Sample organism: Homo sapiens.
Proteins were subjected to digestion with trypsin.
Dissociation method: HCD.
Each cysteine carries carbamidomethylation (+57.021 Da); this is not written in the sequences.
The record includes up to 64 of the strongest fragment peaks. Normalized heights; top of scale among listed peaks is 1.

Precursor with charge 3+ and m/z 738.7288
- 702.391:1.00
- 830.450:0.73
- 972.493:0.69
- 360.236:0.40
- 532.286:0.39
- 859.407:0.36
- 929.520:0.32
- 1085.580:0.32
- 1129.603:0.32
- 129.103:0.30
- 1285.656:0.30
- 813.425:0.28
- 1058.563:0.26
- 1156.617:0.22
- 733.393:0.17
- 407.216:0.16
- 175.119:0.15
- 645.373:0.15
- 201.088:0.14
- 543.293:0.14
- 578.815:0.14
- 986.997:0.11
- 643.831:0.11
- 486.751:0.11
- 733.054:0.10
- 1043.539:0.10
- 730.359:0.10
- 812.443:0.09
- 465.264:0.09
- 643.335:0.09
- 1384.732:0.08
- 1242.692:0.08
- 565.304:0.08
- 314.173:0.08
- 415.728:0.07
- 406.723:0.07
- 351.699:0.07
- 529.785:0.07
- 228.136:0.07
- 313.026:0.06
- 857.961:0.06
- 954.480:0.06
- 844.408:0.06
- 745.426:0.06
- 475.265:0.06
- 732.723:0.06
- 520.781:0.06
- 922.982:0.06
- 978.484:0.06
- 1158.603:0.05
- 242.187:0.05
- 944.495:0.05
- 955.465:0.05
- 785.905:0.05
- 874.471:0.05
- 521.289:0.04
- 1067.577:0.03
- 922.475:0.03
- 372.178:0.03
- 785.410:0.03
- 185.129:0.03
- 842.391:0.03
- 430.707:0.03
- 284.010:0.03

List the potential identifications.
KLEETQ(deam)ELLAEVQGLGDGKR (0.99)

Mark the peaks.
{"y1": 175.119, "int(LA)": 185.129, "int(AE)": 201.088, "int(VQ)": 228.136, "b2": 242.187, "int(LAE)": 314.173, "y7²⁺": 351.699, "y3": 360.236, "int(LEE)": 372.178, "y8-H2O²⁺": 406.723, "y8-NH3²⁺": 407.216, "y8²⁺": 415.728, "y9²⁺": 465.264, "y4": 475.265, "b8²⁺": 486.751, "y10-H2O²⁺": 520.781, "y10²⁺": 529.785, "y5": 532.286, "b9²⁺": 543.293, "y11²⁺": 565.304, "b10²⁺": 578.815, "b11²⁺": 643.335, "b11²⁺ isotope": 643.831, "y6": 645.373, "y7": 702.391, "b6": 730.359, "p-H2O³⁺": 732.723, "p-NH3³⁺": 733.054, "p-NH3³⁺ isotope": 733.393, "b14²⁺": 785.410, "b14²⁺ isotope": 785.905, "y8-H2O": 812.443, "y8-NH3": 813.425, "y8": 830.450, "b7-NH3": 842.391, "y16²⁺": 857.961, "b7": 859.407, "y17²⁺": 922.475, "y17²⁺ isotope": 922.982, "y9": 929.520, "a8": 944.495, "b8-H2O": 954.480, "b8-NH3": 955.465, "b8": 972.493, "y18-NH3²⁺": 978.484, "y18²⁺": 986.997, "y19²⁺": 1043.539, "y10": 1058.563, "b9-H2O": 1067.577, "b9": 1085.580, "y11": 1129.603, "b10": 1156.617, "y12": 1242.692, "b11": 1285.656, "b12": 1384.732}